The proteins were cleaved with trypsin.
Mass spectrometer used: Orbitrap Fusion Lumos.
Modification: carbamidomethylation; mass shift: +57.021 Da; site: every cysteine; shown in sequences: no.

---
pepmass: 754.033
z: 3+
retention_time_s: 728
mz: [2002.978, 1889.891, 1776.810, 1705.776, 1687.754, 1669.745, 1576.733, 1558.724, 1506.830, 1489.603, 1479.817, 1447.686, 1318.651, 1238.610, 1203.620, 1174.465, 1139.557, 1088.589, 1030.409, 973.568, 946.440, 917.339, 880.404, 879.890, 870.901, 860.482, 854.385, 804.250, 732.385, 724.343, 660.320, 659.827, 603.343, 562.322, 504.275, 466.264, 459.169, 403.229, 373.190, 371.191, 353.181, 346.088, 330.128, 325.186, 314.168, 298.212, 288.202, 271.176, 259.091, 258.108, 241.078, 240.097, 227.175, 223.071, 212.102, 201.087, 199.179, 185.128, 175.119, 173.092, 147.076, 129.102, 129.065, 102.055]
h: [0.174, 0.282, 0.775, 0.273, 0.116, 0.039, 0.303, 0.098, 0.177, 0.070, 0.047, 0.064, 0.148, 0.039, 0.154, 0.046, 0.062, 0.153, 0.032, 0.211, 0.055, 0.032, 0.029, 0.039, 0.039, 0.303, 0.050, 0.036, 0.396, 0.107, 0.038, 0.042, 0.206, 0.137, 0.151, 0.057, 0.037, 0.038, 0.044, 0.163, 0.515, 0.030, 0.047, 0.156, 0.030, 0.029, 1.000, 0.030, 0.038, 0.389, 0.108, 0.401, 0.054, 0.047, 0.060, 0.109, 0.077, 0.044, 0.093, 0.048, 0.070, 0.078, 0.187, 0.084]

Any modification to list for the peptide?
No modification to report.

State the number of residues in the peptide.
The peptide is 19 residues long.

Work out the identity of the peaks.
m/z 288.202: y2
m/z 1776.810: y15
m/z 353.181: b3-H2O
m/z 240.097: b2-H2O
m/z 732.385: y6
m/z 258.108: b2
m/z 860.482: y7
m/z 1576.733: y13
m/z 1889.891: y16
m/z 1705.776: y14
m/z 973.568: y8
m/z 603.343: y5
m/z 2002.978: y17
m/z 371.191: b3
m/z 1203.620: y10
m/z 1088.589: y9
m/z 504.275: y4
m/z 1318.651: y11
m/z 1687.754: y14-H2O
m/z 201.087: internal AE
m/z 241.078: b2-NH3
m/z 724.343: y12^2
m/z 1558.724: y13-H2O
m/z 175.119: y1
m/z 102.055: a1
m/z 199.179: internal LL-CO
m/z 1447.686: y12
m/z 466.264: b4-H2O
m/z 227.175: internal LL
m/z 173.092: internal AE-CO
m/z 330.128: internal AEE
m/z 185.128: internal LA
m/z 659.827: y11^2
m/z 403.229: y3
m/z 259.091: internal EE
m/z 459.169: internal AEEE
m/z 314.168: internal LAE
m/z 346.088: internal DDD
m/z 271.176: y2-NH3
m/z 298.212: internal LLA

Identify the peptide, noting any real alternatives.
EQLLAEEEDDDLKEVTDLR (99%)